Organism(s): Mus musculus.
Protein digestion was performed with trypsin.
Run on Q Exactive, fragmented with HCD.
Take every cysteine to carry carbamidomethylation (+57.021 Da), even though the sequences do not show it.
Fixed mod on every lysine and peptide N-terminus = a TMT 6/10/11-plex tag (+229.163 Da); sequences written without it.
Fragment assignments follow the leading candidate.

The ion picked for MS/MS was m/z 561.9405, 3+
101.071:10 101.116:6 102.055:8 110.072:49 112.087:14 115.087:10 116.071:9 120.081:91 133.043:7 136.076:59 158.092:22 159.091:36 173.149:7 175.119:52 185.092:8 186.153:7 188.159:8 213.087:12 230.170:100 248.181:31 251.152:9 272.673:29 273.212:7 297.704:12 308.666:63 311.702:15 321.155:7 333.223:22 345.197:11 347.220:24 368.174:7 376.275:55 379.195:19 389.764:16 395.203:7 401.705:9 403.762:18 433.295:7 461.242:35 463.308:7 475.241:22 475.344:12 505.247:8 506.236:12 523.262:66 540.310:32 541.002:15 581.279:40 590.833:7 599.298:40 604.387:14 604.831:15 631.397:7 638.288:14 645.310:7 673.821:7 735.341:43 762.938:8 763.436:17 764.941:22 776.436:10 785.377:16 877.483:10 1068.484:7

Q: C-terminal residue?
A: R = arginine.

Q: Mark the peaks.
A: 175.119 y1+ | 395.203 y3+ | 523.262 y4+ | 638.288 y5+ | 735.341 y6+ | 368.174 y6++ | 1068.484 y8+ | 345.197 b1+ | 251.152 b2++ | 308.666 b3++ | 401.705 b4++ | 475.241 b5++ | 581.279 b7++ | 645.310 b8++ | 673.821 b9++ | 158.092 y1-NH3+ | 321.155 y2-NH3+ | 505.247 y4-H2O+ | 506.236 y4-NH3+ | 599.298 b3-NH3+ | 785.377 b4-NH3+ | 185.092 PD-CO internal | 213.087 PD internal | 101.071 Imm-Q | 112.087 Imm-R-NH3 | 120.081 Imm-F | 136.076 Imm-Y | 159.091 Imm-W | 230.170 intact tag

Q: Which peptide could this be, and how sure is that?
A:
  DRDWFPDQGYR (0.99)